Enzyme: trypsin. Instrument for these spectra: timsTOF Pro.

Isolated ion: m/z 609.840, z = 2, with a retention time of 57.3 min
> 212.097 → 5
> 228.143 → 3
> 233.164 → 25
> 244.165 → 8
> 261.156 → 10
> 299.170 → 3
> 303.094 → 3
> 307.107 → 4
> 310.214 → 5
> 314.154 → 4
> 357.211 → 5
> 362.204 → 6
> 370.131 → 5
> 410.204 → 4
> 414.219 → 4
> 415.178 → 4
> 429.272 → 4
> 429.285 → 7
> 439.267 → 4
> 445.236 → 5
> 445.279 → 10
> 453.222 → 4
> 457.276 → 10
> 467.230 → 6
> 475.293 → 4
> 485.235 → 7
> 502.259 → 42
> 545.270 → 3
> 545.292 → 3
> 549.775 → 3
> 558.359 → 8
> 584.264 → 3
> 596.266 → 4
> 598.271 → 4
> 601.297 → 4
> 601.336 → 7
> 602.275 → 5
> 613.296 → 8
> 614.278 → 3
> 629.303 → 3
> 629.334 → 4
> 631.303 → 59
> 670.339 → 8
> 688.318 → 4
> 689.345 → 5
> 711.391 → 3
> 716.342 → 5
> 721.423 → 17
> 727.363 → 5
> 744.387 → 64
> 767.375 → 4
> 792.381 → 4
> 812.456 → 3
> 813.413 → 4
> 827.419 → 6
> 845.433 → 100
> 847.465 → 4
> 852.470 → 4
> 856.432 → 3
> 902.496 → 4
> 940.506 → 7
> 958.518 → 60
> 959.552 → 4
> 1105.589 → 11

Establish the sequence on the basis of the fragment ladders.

From precursor m/z 609.840 and charge 2+, the neutral mass comes to 1217.665 Da.

y series | from C-terminus | start H2O + H+ (19.018):
y2 244.165: +225.147 = a mass that would fit K + P
y4 445.236: +201.071 = a mass that would fit N + S
y5 502.259: +57.023 = G
y6 631.303: +129.044 = E
y7 744.387: +113.084 = L/I
y8 845.433: +101.046 = T
y9 958.518: +113.085 = L/I
y10 1105.589: +147.071 = F
Mass difference, last y ion to MH+: 113.08 = L/I

In the b series, reading runs from the N-terminus and begins at a proton (1.007):
b2 261.156: +260.149 = a mass that would fit F + L/I
b4 475.293: +214.137 = a mass that would fit L/I + T

From these steps alone: LFLTLEG{201.071}{225.147}. Leu and Ile weigh the same, so both are written L.

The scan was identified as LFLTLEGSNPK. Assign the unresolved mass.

Gap 201.071 -> SN (201.075)
Gap 225.147 -> PK (225.148)
The peptide's calculated mass is 1217.666 Da.

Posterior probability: 0.99
Peak labels:
845.433,y8
744.387,y7
958.518,y9
631.303,y6
502.259,y5
233.164,a2
1105.589,y10
457.276,b4-18
261.156,b2
244.165,y2
613.296,y6-18
485.235,y5-17
940.506,y9-18
827.419,y8-18
362.204,internal FLT
727.363,y7-17
445.236,y4
414.219,y8-18^2+
475.293,b4
614.278,y6-17